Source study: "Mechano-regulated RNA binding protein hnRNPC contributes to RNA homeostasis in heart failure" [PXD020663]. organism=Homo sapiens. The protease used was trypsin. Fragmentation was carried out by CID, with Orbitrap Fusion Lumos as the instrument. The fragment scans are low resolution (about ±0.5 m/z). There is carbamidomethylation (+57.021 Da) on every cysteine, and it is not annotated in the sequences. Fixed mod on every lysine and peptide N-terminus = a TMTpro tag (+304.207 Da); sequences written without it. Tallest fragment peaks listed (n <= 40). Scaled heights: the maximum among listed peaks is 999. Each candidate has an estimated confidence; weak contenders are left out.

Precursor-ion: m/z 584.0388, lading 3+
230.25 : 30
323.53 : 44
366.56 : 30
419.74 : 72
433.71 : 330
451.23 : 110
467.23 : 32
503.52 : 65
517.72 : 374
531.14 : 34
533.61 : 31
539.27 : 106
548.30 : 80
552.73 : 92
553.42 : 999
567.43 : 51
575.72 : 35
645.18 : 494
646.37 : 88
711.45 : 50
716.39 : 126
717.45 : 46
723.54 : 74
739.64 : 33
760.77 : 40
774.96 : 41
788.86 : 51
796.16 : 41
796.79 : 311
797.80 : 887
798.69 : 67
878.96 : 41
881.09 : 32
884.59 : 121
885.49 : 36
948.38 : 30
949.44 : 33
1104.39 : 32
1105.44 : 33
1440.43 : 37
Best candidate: KEPAAPPK
Reliability: 0.90
Lower-ranked matches: KEAPAPPK (confidence 0.05)
More than one sequence is compatible with the scan.
Modified residues: only the fixed ones
Elemental formula: C62[13C]21H139N13[15N]6O20
Theoretical neutral mass: 1749.0970 Da
Matched intensity: 53%
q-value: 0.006
Labelled peaks for the leading candidate: y1 451.23, y2 548.30, y3 645.18, y4 716.39, y6 884.59, b2²⁺ 433.71, b4²⁺ 517.72, b5²⁺ 553.42, y3 iso1 646.37, y4 iso1 717.45, y6 iso1 885.49